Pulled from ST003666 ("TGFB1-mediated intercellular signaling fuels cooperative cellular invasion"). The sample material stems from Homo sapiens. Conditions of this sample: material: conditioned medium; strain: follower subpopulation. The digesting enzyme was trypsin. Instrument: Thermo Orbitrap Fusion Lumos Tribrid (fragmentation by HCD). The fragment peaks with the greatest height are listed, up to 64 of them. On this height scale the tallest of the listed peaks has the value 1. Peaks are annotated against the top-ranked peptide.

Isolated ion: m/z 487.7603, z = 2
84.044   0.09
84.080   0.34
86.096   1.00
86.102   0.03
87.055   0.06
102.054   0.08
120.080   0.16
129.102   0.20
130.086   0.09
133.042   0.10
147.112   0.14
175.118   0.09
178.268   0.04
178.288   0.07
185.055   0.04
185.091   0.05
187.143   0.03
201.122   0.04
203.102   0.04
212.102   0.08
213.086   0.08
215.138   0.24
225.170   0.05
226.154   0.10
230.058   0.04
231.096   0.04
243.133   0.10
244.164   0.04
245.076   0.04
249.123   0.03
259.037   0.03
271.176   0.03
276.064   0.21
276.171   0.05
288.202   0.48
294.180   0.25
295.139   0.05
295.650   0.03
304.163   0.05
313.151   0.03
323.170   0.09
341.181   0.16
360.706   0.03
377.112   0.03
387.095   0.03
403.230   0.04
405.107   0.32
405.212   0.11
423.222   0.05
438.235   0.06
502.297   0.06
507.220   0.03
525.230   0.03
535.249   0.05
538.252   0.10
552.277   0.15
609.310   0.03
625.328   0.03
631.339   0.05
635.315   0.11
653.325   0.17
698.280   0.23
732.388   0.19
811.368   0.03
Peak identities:
175.118 → y(1) +R
288.202 → y(2) +L
403.230 → y(3) +D
502.297 → y(4) +V
631.339 → y(5) +E
732.388 → y(6) +T
243.133 → b(2) +LE
271.176 → y(2)-NH3
215.138 → a(2)
84.044 → imm(E-H2O)
86.096 → imm(L/I)
102.054 → imm(E)
First choice: LETEVDLR (prob. 0.99)
PTMs: none
Calculated mass: 973.5080 Da
Bond coverage: 6 of 7
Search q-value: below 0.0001
Protein: Plasminogen activator inhibitor 1 (SERPINE1, P05121)
Protein's organism: Homo sapiens
Observed mass: 973.506 Da
Peptide ends: one end was not made by the enzyme